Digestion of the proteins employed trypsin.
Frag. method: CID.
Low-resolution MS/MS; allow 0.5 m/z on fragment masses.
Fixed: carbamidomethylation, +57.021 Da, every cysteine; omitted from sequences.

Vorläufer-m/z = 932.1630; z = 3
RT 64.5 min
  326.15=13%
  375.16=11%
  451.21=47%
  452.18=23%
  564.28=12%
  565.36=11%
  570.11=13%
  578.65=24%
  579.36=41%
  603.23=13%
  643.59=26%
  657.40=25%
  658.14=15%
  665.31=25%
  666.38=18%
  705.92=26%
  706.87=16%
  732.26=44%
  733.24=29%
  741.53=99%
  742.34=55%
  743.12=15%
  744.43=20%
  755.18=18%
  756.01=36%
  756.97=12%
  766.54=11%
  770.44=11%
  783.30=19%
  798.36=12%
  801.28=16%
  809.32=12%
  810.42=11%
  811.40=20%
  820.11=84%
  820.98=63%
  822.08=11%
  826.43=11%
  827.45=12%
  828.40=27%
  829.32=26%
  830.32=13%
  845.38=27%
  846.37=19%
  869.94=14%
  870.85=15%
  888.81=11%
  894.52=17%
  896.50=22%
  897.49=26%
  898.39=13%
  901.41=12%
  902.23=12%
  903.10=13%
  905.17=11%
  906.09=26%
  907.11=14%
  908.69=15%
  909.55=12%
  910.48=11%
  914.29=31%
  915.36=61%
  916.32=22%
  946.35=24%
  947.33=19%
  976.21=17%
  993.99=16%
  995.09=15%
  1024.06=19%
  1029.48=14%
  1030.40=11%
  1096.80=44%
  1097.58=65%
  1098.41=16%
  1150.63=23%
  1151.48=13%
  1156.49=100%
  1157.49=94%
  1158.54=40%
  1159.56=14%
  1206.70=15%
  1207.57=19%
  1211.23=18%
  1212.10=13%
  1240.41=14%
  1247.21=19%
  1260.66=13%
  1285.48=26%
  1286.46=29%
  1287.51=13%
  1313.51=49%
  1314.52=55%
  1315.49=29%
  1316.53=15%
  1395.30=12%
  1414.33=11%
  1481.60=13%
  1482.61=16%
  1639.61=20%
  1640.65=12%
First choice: VLAVLNQASCKEPVEPLTIEEVAER (secure, 99%)
Mods: only the fixed ones | Calculated monoisotopic mass: 2793.4582 Da | Share of listed intensity explained: 27% | Backbone bonds with an ion: 13 of 24 | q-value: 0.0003 | Order taken from the database: V1-V4, L5-A8, K11-E12, P16-L17, E21-V22, A23-R25
Ion assignments:
* 375.16 = y3
* 603.23 = y5
* 732.26 = y6
* 845.38 = y7
* 946.35 = y8
* 1156.49 = y10
* 1285.48 = y11
* 1481.60 = y13
* 741.53 = y13^2
* 869.94 = y15^2
* 1206.70 = y21^2
* 809.32 = b8
* 896.50 = b9
* 1313.51 = b12
* 657.40 = b12^2
* 705.92 = b13^2
* 820.11 = b15^2
* 1096.80 = b20^2